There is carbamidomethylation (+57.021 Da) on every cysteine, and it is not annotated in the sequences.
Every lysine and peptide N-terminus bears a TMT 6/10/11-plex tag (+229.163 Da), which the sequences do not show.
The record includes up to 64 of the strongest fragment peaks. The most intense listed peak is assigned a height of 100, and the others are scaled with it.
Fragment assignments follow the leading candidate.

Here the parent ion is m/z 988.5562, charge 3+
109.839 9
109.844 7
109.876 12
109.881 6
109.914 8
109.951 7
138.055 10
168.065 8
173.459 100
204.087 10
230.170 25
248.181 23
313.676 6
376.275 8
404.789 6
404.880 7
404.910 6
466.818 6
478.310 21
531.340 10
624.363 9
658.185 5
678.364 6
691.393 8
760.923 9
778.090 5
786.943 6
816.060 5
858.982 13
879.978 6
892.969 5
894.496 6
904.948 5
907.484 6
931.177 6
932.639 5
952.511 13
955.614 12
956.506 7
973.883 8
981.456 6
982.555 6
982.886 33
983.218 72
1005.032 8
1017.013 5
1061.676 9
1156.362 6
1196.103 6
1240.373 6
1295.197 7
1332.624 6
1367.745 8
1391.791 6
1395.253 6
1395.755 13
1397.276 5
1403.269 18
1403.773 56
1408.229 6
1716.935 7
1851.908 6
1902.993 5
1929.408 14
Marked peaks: 376.28 y1; 932.64 y4; 466.82 y4(2+); 1061.68 y5; 531.34 y5(2+); 1391.79 y8; 760.92 y9(2+); 1716.94 y11; 858.98 y11(2+); 1005.03 y13(2+); 955.61 b4; 478.31 b4(2+); 624.36 b6(2+); 786.94 b9(2+); 894.50 b11(2+); 1902.99 b12; 982.56 parent-18(3+); 982.89 parent-17(3+); 230.17 intact tag; 983.22 parent-17(3+)+i
What it could be:
- RKPDYEPVENTDEAQKK | very high, 99%
Error: -2.3 ppm
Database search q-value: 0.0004
Organism: Homo sapiens
Observed mass: 2962.647 Da

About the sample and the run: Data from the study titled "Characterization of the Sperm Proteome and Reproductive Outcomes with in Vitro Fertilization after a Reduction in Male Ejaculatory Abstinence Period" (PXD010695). This sample is of Homo sapiens origin. Protease used: trypsin. Spectra from Orbitrap Fusion, fragmentation method HCD.